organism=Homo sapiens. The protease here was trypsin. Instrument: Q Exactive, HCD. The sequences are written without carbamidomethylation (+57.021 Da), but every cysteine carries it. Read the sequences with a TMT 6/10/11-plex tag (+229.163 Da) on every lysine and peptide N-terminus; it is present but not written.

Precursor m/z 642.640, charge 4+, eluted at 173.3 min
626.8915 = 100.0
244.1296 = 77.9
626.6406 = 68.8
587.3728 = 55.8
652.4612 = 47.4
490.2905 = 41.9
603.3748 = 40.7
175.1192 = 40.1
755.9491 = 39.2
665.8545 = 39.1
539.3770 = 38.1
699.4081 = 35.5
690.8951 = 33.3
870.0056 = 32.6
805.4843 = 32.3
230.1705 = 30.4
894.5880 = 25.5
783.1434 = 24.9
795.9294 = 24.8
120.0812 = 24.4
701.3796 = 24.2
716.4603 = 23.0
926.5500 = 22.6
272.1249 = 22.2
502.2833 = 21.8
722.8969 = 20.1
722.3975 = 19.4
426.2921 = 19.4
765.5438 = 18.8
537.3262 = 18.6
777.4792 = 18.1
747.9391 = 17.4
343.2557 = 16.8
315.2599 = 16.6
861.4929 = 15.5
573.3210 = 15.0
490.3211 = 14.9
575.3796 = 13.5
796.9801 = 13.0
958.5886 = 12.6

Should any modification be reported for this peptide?
Yes. Mods: oxidation on M2.

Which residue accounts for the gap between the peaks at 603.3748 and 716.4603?
Here the gap is 113.0855, a match for leucine or isoleucine (L/I) with its residue mass of 113.0841.

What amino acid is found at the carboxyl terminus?
The residue is arginine (R).

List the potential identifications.
1. LM(+15.99)LLLEVISGERLPKPER: 0.99

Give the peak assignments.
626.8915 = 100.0 parent-CH4SO^4+ M+1
244.1296 = 77.9 unknown
626.6406 = 68.8 parent-CH4SO^4+
587.3728 = 55.8 unknown
652.4612 = 47.4 b4-CH4SO
490.2905 = 41.9 b2
603.3748 = 40.7 b3
175.1192 = 40.1 y1
755.9491 = 39.2 y11^2+
665.8545 = 39.1 unknown
539.3770 = 38.1 b3-CH4SO
699.4081 = 35.5 y10^2+
690.8951 = 33.3 y10-NH3^2+
870.0056 = 32.6 y13^2+
805.4843 = 32.3 y12^2+
230.1705 = 30.4 intact tag
894.5880 = 25.5 b6-CH4SO
783.1434 = 24.9 unknown
795.9294 = 24.8 unknown
120.0812 = 24.4 unknown
701.3796 = 24.2 unknown
716.4603 = 23.0 b4
926.5500 = 22.6 y14^2+
272.1249 = 22.2 unknown
502.2833 = 21.8 unknown
722.8969 = 20.1 unknown
722.3975 = 19.4 unknown
426.2921 = 19.4 b2-CH4SO
765.5438 = 18.8 b5-CH4SO
537.3262 = 18.6 y12^3+
777.4792 = 18.1 unknown
747.9391 = 17.4 unknown
343.2557 = 16.8 b1
315.2599 = 16.6 a1
861.4929 = 15.5 y13-NH3^2+
573.3210 = 15.0 unknown
490.3211 = 14.9 unknown
575.3796 = 13.5 a3
796.9801 = 13.0 unknown
958.5886 = 12.6 b6

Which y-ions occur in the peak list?
y1, y10, y11, y12, y13 and y14.

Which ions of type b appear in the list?
b1, b2, b3, b4 and b6.